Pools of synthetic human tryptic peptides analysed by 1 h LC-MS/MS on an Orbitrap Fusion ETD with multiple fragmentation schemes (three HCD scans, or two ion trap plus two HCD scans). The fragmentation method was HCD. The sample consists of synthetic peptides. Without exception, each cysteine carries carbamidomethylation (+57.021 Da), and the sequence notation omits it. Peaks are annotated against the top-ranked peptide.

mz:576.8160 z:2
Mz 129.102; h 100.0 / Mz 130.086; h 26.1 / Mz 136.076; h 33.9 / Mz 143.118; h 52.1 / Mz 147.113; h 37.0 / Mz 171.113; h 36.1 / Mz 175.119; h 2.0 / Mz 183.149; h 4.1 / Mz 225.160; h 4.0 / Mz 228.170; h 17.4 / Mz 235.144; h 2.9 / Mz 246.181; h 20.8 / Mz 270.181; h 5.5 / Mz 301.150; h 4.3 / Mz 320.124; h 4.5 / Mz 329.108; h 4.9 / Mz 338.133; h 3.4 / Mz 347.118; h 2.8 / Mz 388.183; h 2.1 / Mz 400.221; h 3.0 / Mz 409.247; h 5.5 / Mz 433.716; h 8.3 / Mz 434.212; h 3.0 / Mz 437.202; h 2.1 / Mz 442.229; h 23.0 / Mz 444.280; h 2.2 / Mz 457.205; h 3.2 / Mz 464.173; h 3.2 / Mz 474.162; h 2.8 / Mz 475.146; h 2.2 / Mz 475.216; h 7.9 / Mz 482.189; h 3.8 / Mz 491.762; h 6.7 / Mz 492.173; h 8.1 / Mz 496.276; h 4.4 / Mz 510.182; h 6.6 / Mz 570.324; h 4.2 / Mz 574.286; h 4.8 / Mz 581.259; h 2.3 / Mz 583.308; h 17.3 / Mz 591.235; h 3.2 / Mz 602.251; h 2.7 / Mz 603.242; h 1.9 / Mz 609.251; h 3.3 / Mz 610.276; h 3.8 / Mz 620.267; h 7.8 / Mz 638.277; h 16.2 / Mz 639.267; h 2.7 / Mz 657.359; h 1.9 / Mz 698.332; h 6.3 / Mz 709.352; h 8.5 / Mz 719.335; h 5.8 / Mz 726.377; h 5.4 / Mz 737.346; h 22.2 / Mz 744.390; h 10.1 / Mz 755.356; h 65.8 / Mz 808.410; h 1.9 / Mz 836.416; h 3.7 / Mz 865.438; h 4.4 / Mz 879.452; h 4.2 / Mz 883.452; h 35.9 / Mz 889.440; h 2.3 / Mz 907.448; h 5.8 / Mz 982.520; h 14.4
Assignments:
129.10	y1-H2O
130.09	y1-NH3
136.08	immonium Y
143.12	a2
147.11	y1
171.11	b2
228.17	y2-H2O
246.18	y2
270.18	b3
301.15	int(KGD)
320.12	int(SSY-H2O)
338.13	int(SSY)
347.12	int(GDSS)
388.18	int(KGDS)
400.22	int(VKGD)
409.25	y3
433.72	y8-NH3++
437.20	int(SSYV)
442.23	y8++
491.76	y9++
496.28	y4
570.32	b6
583.31	y5
657.36	b7
698.33	y6
726.38	b8-H2O
737.35	y7-H2O
744.39	b8
755.36	y7
865.44	y8-H2O
879.45	a9
883.45	y8
889.44	b9-H2O
907.45	b9
982.52	y9
Leading candidate: GIVKGDSSYVK, confident
PTMs: none | Elemental formula: C51H85N13O17 | Monoisotopic mass: 1151.6186 Da | Precursor mass error: -1.0 ppm | Backbone bonds with an ion: 9 of 10 | Observed mass: 1151.617 Da | Stretches of unproven order: G1-I2